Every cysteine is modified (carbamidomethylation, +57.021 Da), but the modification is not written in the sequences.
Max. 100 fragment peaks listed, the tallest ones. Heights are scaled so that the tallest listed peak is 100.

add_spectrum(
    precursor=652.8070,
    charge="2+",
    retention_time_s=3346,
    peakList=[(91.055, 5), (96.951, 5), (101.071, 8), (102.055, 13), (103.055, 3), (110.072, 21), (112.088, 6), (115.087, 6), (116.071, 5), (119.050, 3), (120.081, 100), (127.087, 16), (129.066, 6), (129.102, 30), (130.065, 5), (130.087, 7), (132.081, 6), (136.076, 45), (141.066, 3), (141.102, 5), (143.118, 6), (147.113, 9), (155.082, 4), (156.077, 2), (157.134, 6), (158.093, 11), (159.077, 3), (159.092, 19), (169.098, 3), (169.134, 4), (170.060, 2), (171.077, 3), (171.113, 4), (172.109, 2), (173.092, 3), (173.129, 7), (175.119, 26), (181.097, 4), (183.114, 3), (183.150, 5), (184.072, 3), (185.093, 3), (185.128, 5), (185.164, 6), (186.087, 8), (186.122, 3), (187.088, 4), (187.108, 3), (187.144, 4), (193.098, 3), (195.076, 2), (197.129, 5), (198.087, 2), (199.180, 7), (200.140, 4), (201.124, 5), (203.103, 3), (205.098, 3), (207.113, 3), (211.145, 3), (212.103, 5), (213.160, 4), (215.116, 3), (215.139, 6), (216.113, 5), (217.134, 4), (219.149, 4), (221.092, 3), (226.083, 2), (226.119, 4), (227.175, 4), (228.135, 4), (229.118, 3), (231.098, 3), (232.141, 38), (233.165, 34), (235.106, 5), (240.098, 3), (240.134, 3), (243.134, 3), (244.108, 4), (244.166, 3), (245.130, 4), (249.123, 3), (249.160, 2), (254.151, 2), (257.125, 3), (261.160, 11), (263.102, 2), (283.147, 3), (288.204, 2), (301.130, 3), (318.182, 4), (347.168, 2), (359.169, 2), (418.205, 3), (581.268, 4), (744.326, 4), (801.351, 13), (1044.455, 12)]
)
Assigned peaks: y1 +R at 175.12; y2 +G at 232.14; y3 +D at 347.17; y4 +A at 418.21; y5 +Y at 581.27; y6 +Y at 744.33; y7 +G at 801.35; y9 +GW at 1044.46; b2 +LF at 261.16; b3 +G at 318.18; y1-NH3 at 158.09; y2-NH3 at 215.12; a2 at 233.17; internal-GY-CO at 193.10; internal-FG at 205.10; internal-YA-CO at 207.11; internal-GW-CO at 216.11; internal-GY at 221.09; internal-YA at 235.11; internal-GW at 244.11; internal-GWG at 301.13; imm. R-NH3 at 112.09; imm. F at 120.08; imm. Y at 136.08; imm. W at 159.09
Possible identities: {"LFGWGYYADGR": 0.99}
Chemical formula: C63H81N15O16; Theoretical neutral mass: 1303.5986 Da; Cleavages seen: 9 of 10; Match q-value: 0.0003

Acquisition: Enzymatic digestion was performed using trypsin. Fragmentation type: HCD.